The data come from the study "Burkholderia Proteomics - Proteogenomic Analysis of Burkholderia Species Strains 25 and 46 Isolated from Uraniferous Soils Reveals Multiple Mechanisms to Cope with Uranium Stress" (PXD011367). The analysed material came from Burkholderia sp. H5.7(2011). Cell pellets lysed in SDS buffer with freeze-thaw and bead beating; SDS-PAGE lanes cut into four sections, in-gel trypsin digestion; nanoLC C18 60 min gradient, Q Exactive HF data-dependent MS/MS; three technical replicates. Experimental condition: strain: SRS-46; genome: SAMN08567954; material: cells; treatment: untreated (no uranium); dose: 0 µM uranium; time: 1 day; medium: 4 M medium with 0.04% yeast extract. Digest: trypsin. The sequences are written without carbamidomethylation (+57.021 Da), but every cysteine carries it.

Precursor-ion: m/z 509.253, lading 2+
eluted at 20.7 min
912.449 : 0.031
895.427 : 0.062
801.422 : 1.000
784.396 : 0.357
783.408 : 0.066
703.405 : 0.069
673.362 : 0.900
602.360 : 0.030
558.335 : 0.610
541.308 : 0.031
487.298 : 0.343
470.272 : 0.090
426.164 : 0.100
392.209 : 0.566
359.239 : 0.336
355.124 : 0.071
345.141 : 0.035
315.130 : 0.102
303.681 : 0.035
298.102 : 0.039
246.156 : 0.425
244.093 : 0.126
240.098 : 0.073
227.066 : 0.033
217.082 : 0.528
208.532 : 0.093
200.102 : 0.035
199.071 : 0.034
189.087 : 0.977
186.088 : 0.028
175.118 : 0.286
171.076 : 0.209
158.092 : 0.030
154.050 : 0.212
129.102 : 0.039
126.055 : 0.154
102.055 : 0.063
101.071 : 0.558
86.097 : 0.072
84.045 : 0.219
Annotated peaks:
175.118	y1 +R
246.156	y2 +A
359.239	y3 +I
487.298	y4 +Q
558.335	y5 +A
673.362	y6 +D
801.422	y7 +Q
217.082	b2 +SE
345.141	b3 +Q
158.092	y1-NH3
470.272	y4-NH3
541.308	y5-NH3
783.408	y7-H2O
784.396	y7-NH3
392.209	y7-H2O^2+
912.449	y8-H2O
199.071	b2-H2O
189.087	a2
200.102	AQ internal
244.093	QD internal
315.130	QDA internal
84.045	imm E-H2O
86.097	imm L/I
101.071	imm Q
102.055	imm E
ID: SEQDAQIAR (0.99)
Modified residues: none; Elemental formula: C40H68N14O17; Share of listed intensity explained: 86%; Cleavages seen: 7 of 8; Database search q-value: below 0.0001; Neutral mass: 1016.491 Da; Stretches of unproven order: S1-E2